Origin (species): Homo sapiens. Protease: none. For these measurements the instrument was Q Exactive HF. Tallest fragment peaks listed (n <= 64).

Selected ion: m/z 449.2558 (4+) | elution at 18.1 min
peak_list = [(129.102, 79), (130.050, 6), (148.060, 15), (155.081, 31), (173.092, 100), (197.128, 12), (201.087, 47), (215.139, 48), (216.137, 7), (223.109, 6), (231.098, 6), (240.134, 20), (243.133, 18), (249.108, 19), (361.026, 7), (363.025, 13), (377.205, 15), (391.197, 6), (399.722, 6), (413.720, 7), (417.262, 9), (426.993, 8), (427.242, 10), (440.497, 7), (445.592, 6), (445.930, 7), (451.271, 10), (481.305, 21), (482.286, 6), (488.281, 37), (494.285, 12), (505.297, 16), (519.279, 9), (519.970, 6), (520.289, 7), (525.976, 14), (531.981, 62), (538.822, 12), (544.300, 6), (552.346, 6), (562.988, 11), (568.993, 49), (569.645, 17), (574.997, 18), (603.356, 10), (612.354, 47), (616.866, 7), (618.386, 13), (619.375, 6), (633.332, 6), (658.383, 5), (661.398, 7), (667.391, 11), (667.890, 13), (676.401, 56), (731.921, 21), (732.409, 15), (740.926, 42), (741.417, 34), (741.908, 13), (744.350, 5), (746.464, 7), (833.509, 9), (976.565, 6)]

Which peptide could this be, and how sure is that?
AEIEKFDKSKLKKTE
Confidence in the match: near certain, 99%
Other candidates: none

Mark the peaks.
* 173.092 = a2
* 531.981 = y13^3
* 676.401 = y11^2
* 215.139 = EI-28 internal
* 201.087 = b2
* 612.354 = y10^2
* 740.926 = y12^2
* 488.281 = y4-17
* 731.921 = y12-18^2
* 481.305 = y8^2
* 249.108 = y2
* 574.997 = y14^3
* 243.133 = EI internal
* 505.297 = y4
* 732.409 = y12-17^2
* 148.060 = y1
* 377.205 = y3
* 618.386 = y5
* 667.890 = y11-17^2
* 538.822 = y9^2
* 494.285 = y12^3
* 667.391 = y11-18^2
* 451.271 = y11^3
* 603.356 = y10-18^2
* 417.262 = y7^2
* 833.509 = y7
* 746.464 = y6
* 231.098 = y2-18
* 130.050 = y1-18
* 391.197 = KFD internal

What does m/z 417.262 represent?
You are looking at y7^2 at m/z 417.262, which corresponds to the last 7 residues (SKLKKTE), charge 2+.

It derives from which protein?
Thymosin beta-4, Y-chromosomal (TMSB4Y, O14604), residues 8 to 22; number of other genes with the same peptide: 1.

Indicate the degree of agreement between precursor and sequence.
The theoretical m/z is 449.2556, which gives an error of +0.4 ppm.

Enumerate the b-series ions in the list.
b2.